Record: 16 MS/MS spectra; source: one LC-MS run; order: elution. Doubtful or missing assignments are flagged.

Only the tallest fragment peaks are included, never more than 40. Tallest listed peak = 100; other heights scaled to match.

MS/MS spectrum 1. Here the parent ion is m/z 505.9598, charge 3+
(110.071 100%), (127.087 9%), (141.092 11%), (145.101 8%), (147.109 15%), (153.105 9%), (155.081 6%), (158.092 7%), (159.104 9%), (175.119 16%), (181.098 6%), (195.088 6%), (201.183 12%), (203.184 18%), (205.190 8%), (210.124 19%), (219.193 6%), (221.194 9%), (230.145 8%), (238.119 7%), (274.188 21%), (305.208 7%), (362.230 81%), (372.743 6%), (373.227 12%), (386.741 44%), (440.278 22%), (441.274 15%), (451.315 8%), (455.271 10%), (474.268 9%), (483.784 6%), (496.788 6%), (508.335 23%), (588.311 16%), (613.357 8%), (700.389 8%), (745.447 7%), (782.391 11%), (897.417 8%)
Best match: [iTRAQ8plex]-GPPGSAGT[Dehydrated]PGK[iTRAQ8plex]
ID confidence: probable
Measured neutral mass: 1514.858 Da
Matched peaks: GT[Dehydrated]P internal = 238.119, tag ion = 305.208, b1 = 362.230, y5++ = 373.227, b2-H2O = 441.274, y1 = 451.315, y2 = 508.335, b4 = 613.357, b5 = 700.389, y5 = 745.447

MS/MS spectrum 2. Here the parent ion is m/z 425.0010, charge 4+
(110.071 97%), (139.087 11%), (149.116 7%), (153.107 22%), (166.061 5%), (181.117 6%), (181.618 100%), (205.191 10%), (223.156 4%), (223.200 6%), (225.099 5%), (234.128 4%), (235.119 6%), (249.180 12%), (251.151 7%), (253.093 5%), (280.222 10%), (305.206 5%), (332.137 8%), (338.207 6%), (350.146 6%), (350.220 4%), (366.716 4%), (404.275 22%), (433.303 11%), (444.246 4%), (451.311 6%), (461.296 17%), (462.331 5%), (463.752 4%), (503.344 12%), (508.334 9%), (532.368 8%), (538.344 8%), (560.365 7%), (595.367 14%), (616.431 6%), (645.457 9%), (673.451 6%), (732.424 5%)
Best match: [iTRAQ8plex]-VVLH[Carbamidomethyl]PDHSK[iTRAQ8plex]
ID confidence: possible
Other contenders: [iTRAQ8plex]-VVLHPDH[Carbamidomethyl]SK[iTRAQ8plex], unlikely; [iTRAQ8plex]-VVLHPD[Carbamidomethyl]HSK[iTRAQ8plex], unlikely
Too few site-determining ions to place the modification firmly.
Measured neutral mass: 1695.975 Da
Matched peaks for the first candidate: imm H = 110.071, y3++ = 338.207, b1 = 404.275, y1-H2O = 433.303, y5++ = 444.246, y1 = 451.311, b2 = 503.344, y2 = 538.344, b3 = 616.431

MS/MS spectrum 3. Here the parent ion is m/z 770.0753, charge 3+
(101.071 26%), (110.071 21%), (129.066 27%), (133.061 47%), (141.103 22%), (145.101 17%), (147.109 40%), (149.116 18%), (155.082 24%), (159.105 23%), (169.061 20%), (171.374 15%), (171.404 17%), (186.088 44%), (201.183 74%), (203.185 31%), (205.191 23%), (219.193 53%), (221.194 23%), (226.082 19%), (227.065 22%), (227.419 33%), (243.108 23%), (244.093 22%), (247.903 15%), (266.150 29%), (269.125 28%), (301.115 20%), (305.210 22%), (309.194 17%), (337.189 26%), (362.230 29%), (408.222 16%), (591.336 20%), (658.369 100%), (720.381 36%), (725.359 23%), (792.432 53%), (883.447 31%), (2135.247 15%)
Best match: [iTRAQ8plex]-TGQEYK[iTRAQ8plex]PGNPPAAAGQN
ID confidence: probable
Protein match: Bifunctional glutamate/proline--tRNA ligase (EPRS1, A0A452FIH7) | Organism: Capra hircus | Measured neutral mass: 2307.204 Da | Peptide ends: one end was not made by the enzyme
Matched peaks: imm Q = 101.071, y1 = 133.061, y2-H2O = 243.108, y2-NH3 = 244.093, PPA internal = 266.150, PGN internal = 269.125, y3-NH3 = 301.115, tag ion = 305.210, PPAAA internal = 408.222, b3 = 591.336, b6++ = 658.369, b4 = 720.381, y8 = 725.359, b9++ = 792.432, b5 = 883.447

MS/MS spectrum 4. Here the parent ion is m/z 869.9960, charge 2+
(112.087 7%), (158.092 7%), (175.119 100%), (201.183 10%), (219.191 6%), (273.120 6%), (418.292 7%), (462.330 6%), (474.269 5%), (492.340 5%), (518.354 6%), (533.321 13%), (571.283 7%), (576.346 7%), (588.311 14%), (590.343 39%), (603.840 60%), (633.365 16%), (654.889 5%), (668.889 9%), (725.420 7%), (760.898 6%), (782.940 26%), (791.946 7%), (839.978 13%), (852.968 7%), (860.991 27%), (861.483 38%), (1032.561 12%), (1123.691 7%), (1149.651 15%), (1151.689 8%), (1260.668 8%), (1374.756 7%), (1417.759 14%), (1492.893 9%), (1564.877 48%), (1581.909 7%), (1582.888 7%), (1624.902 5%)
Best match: [iTRAQ8plex]-LD[Carbamidomethyl]K[iTRAQ8plex]ENAIDR
ID confidence: possible
Other contenders: [iTRAQ8plex]-LD[Carbamidomethyl]K[iTRAQ8plex]ENALDR, unlikely
Mass alone cannot separate the I and L versions.
Measured neutral mass: 1737.977 Da
Matched peaks for the first candidate: imm R-NH3 = 112.087, y1-NH3 = 158.092, y1 = 175.119, y2-NH3 = 273.120, b1 = 418.292, y4 = 474.269, y5-NH3 = 571.283, b4++ = 576.346, y5 = 588.311, b2 = 590.343, b5++ = 633.365, b6++ = 668.889, b7++ = 725.420, b8++ = 782.940, parent-H2O++ = 860.991, parent-NH3++ = 861.483, a4 = 1123.691, y7 = 1149.651, b4 = 1151.689, b8 = 1564.877

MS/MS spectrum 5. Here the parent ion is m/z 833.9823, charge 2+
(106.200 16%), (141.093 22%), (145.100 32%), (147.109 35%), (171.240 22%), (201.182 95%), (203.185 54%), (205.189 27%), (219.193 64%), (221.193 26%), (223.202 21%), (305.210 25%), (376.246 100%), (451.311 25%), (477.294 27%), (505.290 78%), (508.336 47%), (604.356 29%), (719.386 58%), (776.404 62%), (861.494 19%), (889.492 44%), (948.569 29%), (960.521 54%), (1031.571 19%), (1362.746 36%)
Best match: [iTRAQ8plex]-AEVN[Deamidated]GLAAQGK[iTRAQ8plex]
ID confidence: confident
Protein match: Fructose-bisphosphate aldolase (ALDOC, A0A452DZ70) | Organism: Capra hircus | Measured neutral mass: 1665.950 Da
Matched peaks: tag ion = 305.210, b1 = 376.246, y1 = 451.311, a2 = 477.294, b2 = 505.290, y2 = 508.336, b3 = 604.356, b4 = 719.386, b5 = 776.404, a6 = 861.494, b6 = 889.492, y7 = 948.569, b7 = 960.521, b8 = 1031.571

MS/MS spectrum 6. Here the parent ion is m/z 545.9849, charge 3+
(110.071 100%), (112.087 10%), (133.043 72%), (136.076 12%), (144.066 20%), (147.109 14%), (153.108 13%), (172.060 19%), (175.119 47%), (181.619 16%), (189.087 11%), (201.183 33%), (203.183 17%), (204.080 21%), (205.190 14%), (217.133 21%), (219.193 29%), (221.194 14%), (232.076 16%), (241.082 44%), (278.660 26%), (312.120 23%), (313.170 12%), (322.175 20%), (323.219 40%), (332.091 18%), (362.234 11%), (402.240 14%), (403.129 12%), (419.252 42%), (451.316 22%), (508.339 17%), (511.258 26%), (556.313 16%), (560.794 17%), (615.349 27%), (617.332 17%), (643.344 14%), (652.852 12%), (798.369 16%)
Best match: none found
Measured neutral mass: 1634.933 Da

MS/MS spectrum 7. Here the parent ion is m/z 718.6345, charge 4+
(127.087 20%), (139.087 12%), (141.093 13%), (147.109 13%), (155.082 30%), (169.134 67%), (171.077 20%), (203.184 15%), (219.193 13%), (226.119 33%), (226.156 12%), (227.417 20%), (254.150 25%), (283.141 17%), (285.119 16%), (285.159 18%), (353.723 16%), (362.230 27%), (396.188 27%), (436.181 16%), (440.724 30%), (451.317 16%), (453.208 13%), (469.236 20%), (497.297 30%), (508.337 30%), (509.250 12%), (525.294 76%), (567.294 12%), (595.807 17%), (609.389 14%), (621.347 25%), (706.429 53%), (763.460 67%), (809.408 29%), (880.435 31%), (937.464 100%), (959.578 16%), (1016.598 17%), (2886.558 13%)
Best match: [iTRAQ8plex]-GYP[Oxidation]GNAGPVGAAGAP[Oxidation]GPQGPVGPTGK[iTRAQ8plex]
ID confidence: unlikely
Measured neutral mass: 2870.509 Da
Matched peaks: GP-CO internal = 127.087, GP internal = 155.082, P[Oxidation]G internal = 171.077, PQ internal = 226.119, GPV internal = 254.150, GPQ internal = 283.141, P[Oxidation]GN internal = 285.119, y4++ = 353.723, b1 = 362.230, P[Oxidation]GPQ internal = 396.188, y1 = 451.317, P[Oxidation]GPQG internal = 453.208, a2 = 497.297, y2 = 508.337, b2 = 525.294, y3 = 609.389, y4 = 706.429, y5 = 763.460, b5 = 809.408, b6 = 880.435, b7 = 937.464, y7 = 959.578, y8 = 1016.598

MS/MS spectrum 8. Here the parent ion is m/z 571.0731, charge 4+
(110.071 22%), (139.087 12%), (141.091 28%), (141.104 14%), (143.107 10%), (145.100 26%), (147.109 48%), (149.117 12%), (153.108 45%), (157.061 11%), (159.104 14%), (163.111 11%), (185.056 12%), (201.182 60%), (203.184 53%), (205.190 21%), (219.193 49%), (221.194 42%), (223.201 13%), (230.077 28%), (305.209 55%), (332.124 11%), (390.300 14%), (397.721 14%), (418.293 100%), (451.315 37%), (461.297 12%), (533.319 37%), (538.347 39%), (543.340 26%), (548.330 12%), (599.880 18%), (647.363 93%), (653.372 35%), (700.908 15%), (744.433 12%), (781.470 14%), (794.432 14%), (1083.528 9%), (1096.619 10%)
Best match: [iTRAQ8plex]-IN[Deamidated]NFSSDIK[iTRAQ8plex]DSK[iTRAQ8plex]
ID confidence: confident
Measured neutral mass: 2280.263 Da
Matched peaks: N[Deamidated]N internal = 230.077, tag ion = 305.209, a1 = 390.300, b1 = 418.293, y1 = 451.315, b2 = 533.319, y2 = 538.347, y4++ = 543.340, K[iTRAQ8plex]D internal = 548.330, y5++ = 599.880, b3 = 647.363, y3 = 653.372, y7++ = 700.908, y8++ = 744.433, b4 = 794.432, b7 = 1083.528

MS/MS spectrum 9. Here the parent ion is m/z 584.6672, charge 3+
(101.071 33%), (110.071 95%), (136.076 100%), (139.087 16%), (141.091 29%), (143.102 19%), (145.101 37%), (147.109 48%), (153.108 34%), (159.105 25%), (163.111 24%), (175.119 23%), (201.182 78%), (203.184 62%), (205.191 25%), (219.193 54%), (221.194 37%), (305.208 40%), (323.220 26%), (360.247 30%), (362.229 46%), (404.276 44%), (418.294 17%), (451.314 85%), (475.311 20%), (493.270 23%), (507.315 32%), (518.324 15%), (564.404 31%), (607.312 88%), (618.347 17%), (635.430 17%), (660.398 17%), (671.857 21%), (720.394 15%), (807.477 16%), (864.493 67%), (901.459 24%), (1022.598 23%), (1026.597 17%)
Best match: [iTRAQ8plex]-GMNLQPGN[Deamidated]ALK[iTRAQ8plex]
ID confidence: probable
Measured neutral mass: 1750.980 Da
Matched peaks: imm Q = 101.071, tag ion = 305.208, b1 = 362.229, y1 = 451.314, b2 = 493.270, y2 = 564.404, b3 = 607.312, y3 = 635.430, b4 = 720.394, y5 = 807.477

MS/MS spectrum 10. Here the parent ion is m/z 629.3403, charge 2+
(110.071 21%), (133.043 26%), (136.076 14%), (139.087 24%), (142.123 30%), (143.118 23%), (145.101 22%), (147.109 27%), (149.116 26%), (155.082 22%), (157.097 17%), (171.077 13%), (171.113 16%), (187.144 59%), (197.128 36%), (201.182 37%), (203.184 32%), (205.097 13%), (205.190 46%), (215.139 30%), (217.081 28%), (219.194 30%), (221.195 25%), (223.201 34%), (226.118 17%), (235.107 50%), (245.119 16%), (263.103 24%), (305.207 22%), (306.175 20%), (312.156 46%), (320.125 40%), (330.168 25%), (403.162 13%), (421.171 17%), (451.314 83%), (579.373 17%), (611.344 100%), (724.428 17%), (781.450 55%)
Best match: ITDFGLC[Carbamidomethyl]K[iTRAQ8plex]
ID confidence: probable
Other contenders: LTDFGLC[Carbamidomethyl]K[iTRAQ8plex], unlikely
Mass alone cannot separate the I and L versions.
Measured neutral mass: 1256.666 Da
Matched peaks for the first candidate: imm C(cam) = 133.043, a2 = 187.144, b2-H2O = 197.128, b2 = 215.139, b3-H2O = 312.156, DFG internal = 320.125, b3 = 330.168, TDFG internal = 421.171, y1 = 451.314, y2 = 611.344, y3 = 724.428, y4 = 781.450

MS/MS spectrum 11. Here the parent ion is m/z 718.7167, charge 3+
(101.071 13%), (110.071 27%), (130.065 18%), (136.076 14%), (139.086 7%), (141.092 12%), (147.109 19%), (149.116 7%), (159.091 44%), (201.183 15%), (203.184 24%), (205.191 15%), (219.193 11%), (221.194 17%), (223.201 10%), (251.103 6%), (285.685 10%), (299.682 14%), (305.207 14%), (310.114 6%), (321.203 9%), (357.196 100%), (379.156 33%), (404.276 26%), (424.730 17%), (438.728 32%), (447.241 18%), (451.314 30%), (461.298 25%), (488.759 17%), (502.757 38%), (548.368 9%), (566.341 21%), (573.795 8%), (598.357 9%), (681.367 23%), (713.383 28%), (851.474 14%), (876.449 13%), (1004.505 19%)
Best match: [iTRAQ8plex]-VGHDYQWIGLN[Deamidated]DK[iTRAQ8plex]
ID confidence: confident
Measured neutral mass: 2153.128 Da
Matched peaks: imm Q = 101.071, imm H = 110.071, imm Y = 136.076, imm W = 159.091, b3++ = 299.682, GHD internal = 310.114, b4++ = 357.196, b1 = 404.276, b5++ = 438.728, y1 = 451.314, b2 = 461.298, b6++ = 502.757, y2 = 566.341, b3 = 598.357, y3 = 681.367, b4 = 713.383, y5 = 851.474, b5 = 876.449, b6 = 1004.505

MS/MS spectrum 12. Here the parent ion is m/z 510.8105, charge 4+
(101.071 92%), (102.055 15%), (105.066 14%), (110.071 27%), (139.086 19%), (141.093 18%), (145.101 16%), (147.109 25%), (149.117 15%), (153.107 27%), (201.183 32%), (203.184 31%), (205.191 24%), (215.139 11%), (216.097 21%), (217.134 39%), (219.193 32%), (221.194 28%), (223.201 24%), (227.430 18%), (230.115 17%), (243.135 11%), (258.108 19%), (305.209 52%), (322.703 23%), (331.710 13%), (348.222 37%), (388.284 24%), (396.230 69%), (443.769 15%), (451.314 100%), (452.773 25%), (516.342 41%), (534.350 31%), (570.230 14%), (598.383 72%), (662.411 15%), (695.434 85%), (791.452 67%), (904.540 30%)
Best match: K[iTRAQ8plex]TQELLSQLPFK[iTRAQ8plex]
ID confidence: probable
Other contenders: [iTRAQ8plex]-KTQELLSQLPFK[iTRAQ8plex], unlikely
Too few site-determining ions to place the modification firmly.
Measured neutral mass: 2039.213 Da
Matched peaks for the first candidate: imm Q = 101.071, imm E = 102.055, EL-CO internal = 215.139, SQ internal = 216.097, TQ internal = 230.115, EL internal = 243.135, QE internal = 258.108, tag ion = 305.209, b3-H2O++ = 322.703, b3++ = 331.710, y3++ = 348.222, b4++ = 396.230, b5-H2O++ = 443.769, y1 = 451.314, b5++ = 452.773, b2-H2O = 516.342, b2 = 534.350, y2 = 598.383, b3 = 662.411, y3 = 695.434, b4 = 791.452, b5 = 904.540

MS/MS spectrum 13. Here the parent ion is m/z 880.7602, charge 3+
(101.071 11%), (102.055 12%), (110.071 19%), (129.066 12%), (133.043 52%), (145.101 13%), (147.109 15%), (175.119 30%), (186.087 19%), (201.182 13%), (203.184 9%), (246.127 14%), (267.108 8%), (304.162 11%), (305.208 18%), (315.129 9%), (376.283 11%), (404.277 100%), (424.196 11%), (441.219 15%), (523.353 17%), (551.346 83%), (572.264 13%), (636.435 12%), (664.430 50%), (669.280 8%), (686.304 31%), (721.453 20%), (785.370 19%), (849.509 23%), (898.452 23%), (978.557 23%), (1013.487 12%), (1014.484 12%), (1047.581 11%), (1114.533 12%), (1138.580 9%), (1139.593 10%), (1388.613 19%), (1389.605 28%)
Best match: [iTRAQ8plex]-VFIGQEC[Carbamidomethyl]IGGC[Carbamidomethyl]TDLVNMHER via the M+1 peak
ID confidence: confident
Measured neutral mass: 2639.259 Da (M+1 peak)
Matched peaks: imm Q = 101.071, imm E = 102.055, imm H = 110.071, imm C(cam) = 133.043, y1 = 175.119, GQ internal = 186.087, HE internal = 267.108, y2 = 304.162, GQE internal = 315.129, a1 = 376.283, b1 = 404.277, y3-NH3 = 424.196, y3 = 441.219, a2 = 523.353, b2 = 551.346, y4 = 572.264, a3 = 636.435, b3 = 664.430, y5-NH3 = 669.280, y5 = 686.304, b4 = 721.453, y6 = 785.370, b5 = 849.509, y7 = 898.452, b6 = 978.557, y8 = 1013.487, y8 iso1 = 1014.484, y9 = 1114.533, b7 = 1138.580, b7 iso1 = 1139.593, y12 = 1388.613, y12 iso1 = 1389.605

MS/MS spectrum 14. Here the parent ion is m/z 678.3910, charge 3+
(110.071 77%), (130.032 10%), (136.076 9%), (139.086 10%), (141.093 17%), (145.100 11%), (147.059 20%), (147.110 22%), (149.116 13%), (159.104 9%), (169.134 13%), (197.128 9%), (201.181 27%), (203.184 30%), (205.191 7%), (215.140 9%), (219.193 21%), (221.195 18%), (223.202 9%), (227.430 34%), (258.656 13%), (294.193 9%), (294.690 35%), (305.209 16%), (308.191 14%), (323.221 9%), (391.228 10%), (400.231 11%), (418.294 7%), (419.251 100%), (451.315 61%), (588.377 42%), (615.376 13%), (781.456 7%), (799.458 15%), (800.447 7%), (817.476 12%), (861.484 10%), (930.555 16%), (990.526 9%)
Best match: [iTRAQ8plex]-NPVTTLLEC[Propionamide]VHK[iTRAQ8plex]
ID confidence: likely
Measured neutral mass: 2032.151 Da
Matched peaks: imm H = 110.071, PV-CO internal = 169.134, PV internal = 197.128, TL internal = 215.140, y2++ = 294.690, tag ion = 305.209, b1 = 419.251, y1 = 451.315, y2 = 588.377, b3 = 615.376, b5-H2O = 799.458, b5-NH3 = 800.447, b5 = 817.476, y4 = 861.484, b6 = 930.555, y5 = 990.526

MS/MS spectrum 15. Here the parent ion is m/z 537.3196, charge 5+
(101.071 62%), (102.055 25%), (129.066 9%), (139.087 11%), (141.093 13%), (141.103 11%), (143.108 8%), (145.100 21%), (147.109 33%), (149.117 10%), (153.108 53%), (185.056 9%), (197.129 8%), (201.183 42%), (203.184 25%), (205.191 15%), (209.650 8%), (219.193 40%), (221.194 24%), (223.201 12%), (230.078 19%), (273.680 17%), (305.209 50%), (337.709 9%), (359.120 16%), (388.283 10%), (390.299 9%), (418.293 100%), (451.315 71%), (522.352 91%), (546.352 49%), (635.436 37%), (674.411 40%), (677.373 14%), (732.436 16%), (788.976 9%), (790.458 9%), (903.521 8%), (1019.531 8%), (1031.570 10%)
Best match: [iTRAQ8plex]-LQQLEDK[iTRAQ8plex]LNN[Deamidated]ELLAK[iTRAQ8plex]
ID confidence: possible
Other contenders: [iTRAQ8plex]-LQQLEDK[iTRAQ8plex]LN[Deamidated]NELLAK[iTRAQ8plex], unlikely
Measured neutral mass: 2681.562 Da
Matched peaks for the first candidate: imm Q = 101.071, imm E = 102.055, NN[Deamidated] internal = 230.078, tag ion = 305.209, NN[Deamidated]E internal = 359.120, a1 = 390.299, b1 = 418.293, y1 = 451.315, y2 = 522.352, b2 = 546.352, y3 = 635.436, b3 = 674.411, EDK[iTRAQ8plex] internal = 677.373, b7++ = 732.436, b8++ = 788.976, LEDK[iTRAQ8plex] internal = 790.458, b10++ = 903.521, b6 = 1031.570

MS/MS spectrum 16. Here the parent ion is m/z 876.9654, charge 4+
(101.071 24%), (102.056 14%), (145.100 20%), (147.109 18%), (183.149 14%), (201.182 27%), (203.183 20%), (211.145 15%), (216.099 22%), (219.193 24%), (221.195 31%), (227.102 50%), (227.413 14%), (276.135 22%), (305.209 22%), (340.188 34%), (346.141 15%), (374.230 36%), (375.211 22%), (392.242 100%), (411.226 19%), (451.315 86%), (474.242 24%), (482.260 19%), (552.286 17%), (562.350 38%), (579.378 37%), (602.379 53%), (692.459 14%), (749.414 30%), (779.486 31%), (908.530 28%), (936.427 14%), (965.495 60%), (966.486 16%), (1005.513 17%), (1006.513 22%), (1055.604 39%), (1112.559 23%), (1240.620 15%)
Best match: [iTRAQ8plex]-SPIM[Oxidation]ADFSSQIRSN[Deamidated]PELAALFESIQK[iTRAQ8plex]
ID confidence: possible
Other contenders: [iTRAQ8plex]-SPIM[Oxidation]ADFSSQIRSNPELAALFESIQK[iTRAQ8plex] via the M+1 peak, unlikely; [iTRAQ8plex]-SPIM[Oxidation]ADFSSQ[Deamidated]IRSNPELAALFESIQK[iTRAQ8plex], unlikely
The extra dalton could be deamidation or an isotope peak.
Measured neutral mass: 3503.832 Da
Matched peaks for the first candidate: imm Q = 101.071, imm E = 102.056, tag ion = 305.209, b1 = 392.242, y1 = 451.315, PELAA internal = 482.260, y2-NH3 = 562.350, y2 = 579.378, b3 = 602.379, y3 = 692.459, b4 = 749.414, y4 = 779.486, y5 = 908.530, y6 = 1055.604

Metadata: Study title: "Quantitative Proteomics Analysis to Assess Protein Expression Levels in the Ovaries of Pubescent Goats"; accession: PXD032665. Derived from Capra hircus. Experimental condition: strain: Anhui white goat; material: ovary; itraq mix: prepubertal and pubertal ovaries. Peptides were produced with trypsin as the protease. Instrument: Q Exactive HF.